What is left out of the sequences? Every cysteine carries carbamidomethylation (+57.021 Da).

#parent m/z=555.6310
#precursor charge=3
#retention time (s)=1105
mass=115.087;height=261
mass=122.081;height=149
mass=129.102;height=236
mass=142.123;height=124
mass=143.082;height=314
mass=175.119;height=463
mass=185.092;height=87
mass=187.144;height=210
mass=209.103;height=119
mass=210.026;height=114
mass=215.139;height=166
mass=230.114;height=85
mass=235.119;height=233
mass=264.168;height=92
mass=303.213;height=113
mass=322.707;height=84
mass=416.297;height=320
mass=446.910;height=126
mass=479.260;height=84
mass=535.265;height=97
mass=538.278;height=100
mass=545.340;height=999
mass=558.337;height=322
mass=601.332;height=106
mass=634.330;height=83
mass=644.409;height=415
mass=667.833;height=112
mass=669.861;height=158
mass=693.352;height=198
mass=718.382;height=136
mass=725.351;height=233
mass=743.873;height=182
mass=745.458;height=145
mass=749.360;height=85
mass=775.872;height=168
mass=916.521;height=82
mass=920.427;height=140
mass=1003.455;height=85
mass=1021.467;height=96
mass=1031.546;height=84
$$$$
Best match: AASPHAVDGNTVELKR [0.99]
Precursor mass error: +4.2 ppm
Matched intensity: 67%
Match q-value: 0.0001
Protein: Heterogeneous nuclear ribonucleoprotein A0 (HNRNPA0, Q13151)
Protein positions: 66-81
Peptide ends: one end was not made by the enzyme
Order not fixed by the main ion series: G9-N10
Ions assigned: 115.087 [a2], 143.082 [b2], 175.119 [y1], 185.092 [internal SP], 209.103 [internal HA], 230.114 [b3], 235.119 [internal PH], 264.168 [y4-H2O++], 303.213 [y2], 322.707 [y5++], 416.297 [y3], 479.260 [y13+++], 535.265 [b6], 545.340 [y4], 601.332 [y11++], 634.330 [b7], 644.409 [y5], 669.861 [y12++], 718.382 [y13++], 745.458 [y6], 749.360 [b8], 916.521 [y8], 920.427 [b10], 1003.455 [b11-H2O], 1021.467 [b11], 1031.546 [y9]

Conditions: The material is from Homo sapiens. Protease for the digest: trypsin.